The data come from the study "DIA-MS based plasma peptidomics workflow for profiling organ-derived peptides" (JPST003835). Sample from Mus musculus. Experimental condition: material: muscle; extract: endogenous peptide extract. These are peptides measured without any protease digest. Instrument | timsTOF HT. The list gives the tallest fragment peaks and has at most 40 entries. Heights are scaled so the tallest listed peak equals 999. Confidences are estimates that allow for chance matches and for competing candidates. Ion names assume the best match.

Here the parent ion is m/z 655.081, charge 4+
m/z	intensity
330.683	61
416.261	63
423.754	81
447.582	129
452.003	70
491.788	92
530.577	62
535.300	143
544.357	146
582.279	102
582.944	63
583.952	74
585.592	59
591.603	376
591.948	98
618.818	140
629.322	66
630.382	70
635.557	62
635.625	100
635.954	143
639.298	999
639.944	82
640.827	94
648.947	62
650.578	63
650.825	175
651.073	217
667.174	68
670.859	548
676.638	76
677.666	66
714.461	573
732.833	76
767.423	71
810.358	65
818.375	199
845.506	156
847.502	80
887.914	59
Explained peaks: 416.261 (y4) | 544.357 (y5 +K) | 714.461 (y7 +GI) | 845.506 (y8 +M) | 491.788 (y9 2+ +H) | 535.300 (y10 2+ +S) | 670.859 (y13 2+ +PSS) | 330.683 (b5 2+) | 639.298 (b11 2+) | 818.375 (b15 2+) | 591.603 (b16 3+ +H) | 650.578 (parent-H2O 4+) | 650.825 (parent-NH3 4+) | 651.073 (parent-NH3 4+ 13C)
Sequence: ARERFSQSAEDPSSSHMGIKIRAG
Assignment confidence: 90%
Modified residues: none | Intensity explained: 64% | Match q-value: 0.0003 | Protein's organism: Mus musculus | Order taken from the database: A1-F5, S6-D11, P12-S14, G18-I19, I21-G24